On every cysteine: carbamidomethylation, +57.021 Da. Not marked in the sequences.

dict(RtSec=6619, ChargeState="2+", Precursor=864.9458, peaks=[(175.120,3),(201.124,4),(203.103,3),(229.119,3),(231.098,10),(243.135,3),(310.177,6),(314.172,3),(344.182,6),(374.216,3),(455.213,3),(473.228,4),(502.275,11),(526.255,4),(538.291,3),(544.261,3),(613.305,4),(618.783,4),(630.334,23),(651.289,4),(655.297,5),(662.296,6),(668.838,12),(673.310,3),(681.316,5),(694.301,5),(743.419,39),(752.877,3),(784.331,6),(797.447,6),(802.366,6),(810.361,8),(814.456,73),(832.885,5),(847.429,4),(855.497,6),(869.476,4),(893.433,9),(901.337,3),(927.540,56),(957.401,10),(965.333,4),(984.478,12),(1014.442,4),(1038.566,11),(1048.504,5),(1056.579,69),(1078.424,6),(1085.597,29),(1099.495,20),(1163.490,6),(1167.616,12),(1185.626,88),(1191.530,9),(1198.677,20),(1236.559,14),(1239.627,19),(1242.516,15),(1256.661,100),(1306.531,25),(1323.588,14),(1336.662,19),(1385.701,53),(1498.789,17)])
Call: TELEAEELALQQAQR
Certainty: 0.99
Not ruled out: n/a
PTMs: none; Elemental formula: C72H121N21O28; Mass error: +4.7 ppm; Bonds covered: 12 of 14; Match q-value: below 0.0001; Taxon: Toxoplasma gondii; Observed mass: 1727.877 Da; Residues the ladder does not order: T1-E2, A13-Q14
Interpreted peaks:
y1 175.120
a2 203.103
b2 231.098
int EL 243.135
int LEA 314.172
b3 344.182
y3 374.216
b4-H2O 455.213
b4 473.228
y4 502.275
b5-H2O 526.255
b5 544.261
y5-NH3 613.305
y5 630.334
b6-H2O 655.297
b6 673.310
y6 743.419
b7-H2O 784.331
y7 814.456
y8 927.540
y9-H2O 1038.566
y9 1056.579
y10-H2O 1167.616
y10 1185.626
y11-NH3 1239.627
y11 1256.661
y12 1385.701
y13 1498.789
Apparently also in the isolation window: DLISHDEM[+15.9949]FSDIYK [z=2] - b2 229.119, y2 310.177, y4 538.291, b7 810.361, b8 957.401, y9 1163.490, b11 1306.531

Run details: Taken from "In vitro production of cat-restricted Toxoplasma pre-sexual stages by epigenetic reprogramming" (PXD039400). The study's record names Homo sapiens and Toxoplasma gondii RH. Experimental condition: strain: RH AP2XII-1 mAID / AP2XI-2 mAID; material: infected human foreskin fibroblast cells; genotype: AP2XII-1 and AP2XI-2 conditional double knockdown (auxin-inducible degron); treatment: indole-3-acetic acid (AP2 depletion); time: 48 h; medium: DMEM with 10% fetal bovine serum. Proteins were proteolysed with trypsin. Instrument: Q Exactive HF.